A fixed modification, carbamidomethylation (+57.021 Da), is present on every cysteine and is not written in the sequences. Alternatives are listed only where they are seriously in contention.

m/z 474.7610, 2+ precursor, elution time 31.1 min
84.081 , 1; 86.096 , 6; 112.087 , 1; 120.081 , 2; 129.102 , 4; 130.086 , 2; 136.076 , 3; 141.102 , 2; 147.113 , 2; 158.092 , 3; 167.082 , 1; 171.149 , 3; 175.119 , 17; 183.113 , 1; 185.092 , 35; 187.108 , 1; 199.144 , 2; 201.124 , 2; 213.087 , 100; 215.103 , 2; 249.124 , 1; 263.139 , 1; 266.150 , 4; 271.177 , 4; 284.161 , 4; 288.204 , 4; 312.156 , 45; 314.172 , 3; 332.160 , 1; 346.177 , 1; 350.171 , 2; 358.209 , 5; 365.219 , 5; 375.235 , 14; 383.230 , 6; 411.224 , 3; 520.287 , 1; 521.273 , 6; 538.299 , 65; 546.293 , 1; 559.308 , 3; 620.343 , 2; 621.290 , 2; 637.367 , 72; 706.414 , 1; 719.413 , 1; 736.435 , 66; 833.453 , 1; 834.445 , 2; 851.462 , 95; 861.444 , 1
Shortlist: {"PDVVYSLR": "99%"}
Monoisotopic mass: 947.5076 Da | Precursor mass error: -0.2 ppm | Cleavages seen: 7 of 7 | Neutral mass: 947.507 Da | Cleavage: one end was not made by the enzyme | Order not fixed by the main ion series: none
Ion assignments: 175.119 -> y1; 288.204 -> y2; 375.235 -> y3; 538.299 -> y4; 637.367 -> y5; 736.435 -> y6; 851.462 -> y7; 213.087 -> b2; 312.156 -> b3; 411.224 -> b4; 158.092 -> y1-NH3; 271.177 -> y2-NH3; 358.209 -> y3-NH3; 520.287 -> y4-H2O; 521.273 -> y4-NH3; 620.343 -> y5-NH3; 719.413 -> y6-NH3; 833.453 -> y7-H2O; 185.092 -> a2; 284.161 -> a3; 383.230 -> a4; 171.149 -> int. VV-CO; 183.113 -> int. SL-H2O; 187.108 -> int. DV-CO; 199.144 -> int. VV; 201.124 -> int. SL; 215.103 -> int. DV; 263.139 -> int. VY; 314.172 -> int. DVV; 332.160 -> int. VYS-H2O; 350.171 -> int. VYS; 86.096 -> imm. L/I; 112.087 -> imm. R-NH3; 136.076 -> imm. Y

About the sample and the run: The analysed material came from Prevotella intermedia ATCC 25611 = DSM 20706. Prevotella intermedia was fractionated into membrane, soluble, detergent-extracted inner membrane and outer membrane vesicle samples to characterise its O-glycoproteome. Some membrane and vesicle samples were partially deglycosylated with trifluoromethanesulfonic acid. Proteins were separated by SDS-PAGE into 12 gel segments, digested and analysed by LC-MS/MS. Cells lysed and fractionated; SDS-PAGE into 12 gel segments, in-gel trypsin digestion; Dionex UHPLC with Orbitrap Fusion Lumos, FAIMS, HCD/CID/ETD/EThcD. Sample details: strain: ATCC 25611. The peptides come from proteins digested with trypsin. Data were collected on Orbitrap Fusion Lumos.